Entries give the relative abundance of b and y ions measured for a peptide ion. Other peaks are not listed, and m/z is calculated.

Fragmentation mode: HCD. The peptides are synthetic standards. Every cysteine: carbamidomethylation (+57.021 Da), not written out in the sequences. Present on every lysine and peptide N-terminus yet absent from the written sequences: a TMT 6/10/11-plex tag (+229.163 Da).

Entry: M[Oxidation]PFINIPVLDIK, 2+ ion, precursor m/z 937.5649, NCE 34
(376.276,0.430) y1
(377.206,0.690) b1
(457.300,0.010) y6 2+
(474.258,0.020) b2
(489.360,1.000) y2
(604.387,0.170) y3
(621.327,0.060) b3
(717.471,0.130) y4
(734.411,0.080) b4
(749.466,0.030) y11 2+
(816.539,0.020) y5
(848.454,0.130) b5
(913.592,0.930) y6
(961.538,0.130) b6
(1026.676,0.080) y7
(1140.719,0.140) y8
(1157.659,0.010) b8
(1253.803,0.040) y9
(1385.770,0.030) b10
(1400.871,0.020) y10
(1497.924,0.150) y11

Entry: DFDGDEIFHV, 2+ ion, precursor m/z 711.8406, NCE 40
(255.145,0.590) y2
(345.197,0.200) b1
(402.214,0.060) y3
(492.266,0.100) b2
(607.292,0.390) b3
(664.314,0.080) b4
(779.341,0.760) b5
(908.383,1.000) b6
(1021.468,0.250) b7
(1168.536,0.060) b8

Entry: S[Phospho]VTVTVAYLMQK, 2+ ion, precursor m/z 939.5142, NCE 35
(376.276,1.000) y1
(397.169,0.350) b1
(504.334,0.380) y2
(635.375,0.490) y3
(748.459,0.250) y4
(911.522,0.390) y5
(982.559,0.360) y6
(1081.628,0.190) y7
(1182.675,0.310) y8
(1281.744,0.120) y9
(1382.792,0.250) y10
(1481.860,0.150) y11

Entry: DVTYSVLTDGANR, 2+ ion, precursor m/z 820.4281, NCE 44
(175.119,0.320) y1
(289.162,0.030) y2
(345.197,0.790) b1
(360.199,0.020) y3
(417.220,1.000) y4
(444.266,0.240) b2
(532.247,0.040) y5
(545.313,0.240) b3
(633.295,0.030) y6
(708.377,0.120) b4
(746.379,0.030) y7
(795.409,0.220) b5
(845.448,0.020) y8
(894.477,0.070) b6
(932.480,0.030) y9
(1007.561,0.020) b7
(1095.543,0.020) y10
(1196.591,0.020) y11
(1295.659,0.030) y12

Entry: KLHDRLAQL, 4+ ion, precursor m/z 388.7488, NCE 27
(132.102,0.120) y1
(279.862,0.030) b3 3+
(294.218,0.040) b1 2+
(318.204,0.020) b4 3+
(350.760,0.160) b2 2+
(370.238,0.240) b5 3+
(407.933,0.140) b6 3+
(419.289,0.030) b3 2+
(431.612,0.640) b7 3+
(474.298,1.000) b8 3+
(476.803,0.060) b4 2+
(646.914,0.040) b7 2+

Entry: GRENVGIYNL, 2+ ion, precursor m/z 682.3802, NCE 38
(132.102,0.090) y1
(246.145,0.370) y2
(287.192,0.030) b1
(393.227,0.090) b5 2+
(409.208,0.070) y3
(421.738,1.000) b6 2+
(443.293,0.070) b2
(478.280,0.900) b7 2+
(559.811,0.680) b8 2+
(572.335,0.070) b3
(616.833,0.720) b9 2+
(686.378,0.100) b4
(785.447,0.060) b5
(842.468,0.370) b6
(955.552,0.310) b7
(1118.616,0.100) b8
(1232.658,0.050) b9